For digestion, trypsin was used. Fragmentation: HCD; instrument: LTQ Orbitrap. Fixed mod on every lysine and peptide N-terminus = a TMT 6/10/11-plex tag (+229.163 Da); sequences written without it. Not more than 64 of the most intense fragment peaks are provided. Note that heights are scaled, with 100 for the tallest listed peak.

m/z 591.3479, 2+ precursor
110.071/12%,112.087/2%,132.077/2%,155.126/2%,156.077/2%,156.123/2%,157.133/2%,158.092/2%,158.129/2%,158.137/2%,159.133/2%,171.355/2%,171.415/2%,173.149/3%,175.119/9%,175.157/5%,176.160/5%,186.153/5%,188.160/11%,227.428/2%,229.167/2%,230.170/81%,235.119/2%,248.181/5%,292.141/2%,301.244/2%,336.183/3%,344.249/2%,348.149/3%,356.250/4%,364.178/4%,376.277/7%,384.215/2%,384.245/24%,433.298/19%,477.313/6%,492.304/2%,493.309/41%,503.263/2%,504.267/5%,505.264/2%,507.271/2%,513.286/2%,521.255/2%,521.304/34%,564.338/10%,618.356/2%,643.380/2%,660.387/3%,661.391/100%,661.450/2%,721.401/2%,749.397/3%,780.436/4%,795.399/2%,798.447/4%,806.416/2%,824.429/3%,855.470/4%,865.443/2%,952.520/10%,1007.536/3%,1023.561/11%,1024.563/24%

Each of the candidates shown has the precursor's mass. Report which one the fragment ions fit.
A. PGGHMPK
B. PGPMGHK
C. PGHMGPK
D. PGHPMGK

D fits best. Matched b and y ions: 5 for A, 5 for B, 7 for C and 11 for D.

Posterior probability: 0.99
Annotated peaks: 376.28 (y1); 433.30 (y2); 564.34 (y3); 661.39 (y4); 798.45 (y5); 855.47 (y6); 384.25 (b2); 521.30 (b3); 618.36 (b4); 749.40 (b5); 806.42 (b6); 643.38 (y4-H2O); 356.25 (a2); 493.31 (a3); 721.40 (a5); 235.12 (int(HP)); 292.14 (int(GHP)); 110.07 (imm(H)); 230.17 (tag ion)